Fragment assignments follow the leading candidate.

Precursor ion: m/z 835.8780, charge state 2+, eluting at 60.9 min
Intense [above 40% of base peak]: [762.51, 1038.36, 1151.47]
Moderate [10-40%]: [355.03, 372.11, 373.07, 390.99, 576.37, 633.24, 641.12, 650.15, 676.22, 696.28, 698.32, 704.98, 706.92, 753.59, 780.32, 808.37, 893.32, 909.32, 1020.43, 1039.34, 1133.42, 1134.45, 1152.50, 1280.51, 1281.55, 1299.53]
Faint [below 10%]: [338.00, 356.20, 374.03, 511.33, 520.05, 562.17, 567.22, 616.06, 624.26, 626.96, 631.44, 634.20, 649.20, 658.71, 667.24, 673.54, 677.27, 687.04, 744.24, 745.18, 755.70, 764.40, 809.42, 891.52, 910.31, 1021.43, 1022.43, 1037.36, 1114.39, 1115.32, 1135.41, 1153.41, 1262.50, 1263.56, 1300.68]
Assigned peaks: 390.99: y(3), 520.05: y(4), 633.24: y(5), 1114.39: y(9), 1299.53: y(11), 650.15: y(11)^2, 706.92: y(12)^2, 764.40: y(13)^2, 372.11: b(3), 808.37: b(7), 909.32: b(8), 1038.36: b(9), 1151.47: b(10), 576.37: b(10)^2, 1280.51: b(11), 704.98: b(12)^2, 762.51: b(13)^2, 373.07: y(3)-H2O, 616.06: y(5)-NH3, 744.24: y(6)-H2O, 355.03: b(3)-NH3, 676.22: b(6)-H2O, 1020.43: b(9)-H2O, 1133.42: b(10)-H2O, 1262.50: b(11)-H2O, 1263.56: b(11)-NH3, 780.32: a(7), 634.20: y(5) iso1, 809.42: b(7) iso1, 910.31: b(8) iso1, 1021.43: b(9)-H2O iso1, 1039.34: b(9) iso1, 1115.32: y(9) iso1, 1152.50: b(10) iso1, 1281.55: b(11) iso1, 1300.68: y(11) iso1
Shortlist:
1. [+42.0106]-TDIGKHNTEIEQDE (prob. 99%)
Modifications: acetylation on the N-terminus | Elemental formula: C68H107N19O30 | Precursor mass error: -1.0 ppm | Matched intensity: 72% | Backbone bonds with an ion: 11 of 13 | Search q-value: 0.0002 | Precursor neutral mass: 1669.741 Da

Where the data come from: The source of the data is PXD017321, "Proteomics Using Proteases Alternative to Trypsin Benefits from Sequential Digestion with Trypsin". organism=Schizosaccharomyces pombe OY26. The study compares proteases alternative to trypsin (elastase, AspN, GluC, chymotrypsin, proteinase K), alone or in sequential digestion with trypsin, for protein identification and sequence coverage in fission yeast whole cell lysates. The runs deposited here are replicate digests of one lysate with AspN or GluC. Sample details: strain: oy26; material: whole cell lysate; extract: in-gel digest with GluC. Digestion protease: Glu-C. Mass spectrometer LTQ Orbitrap Elite, fragmentation CID. The fragment scans are low resolution (about ±0.5 m/z).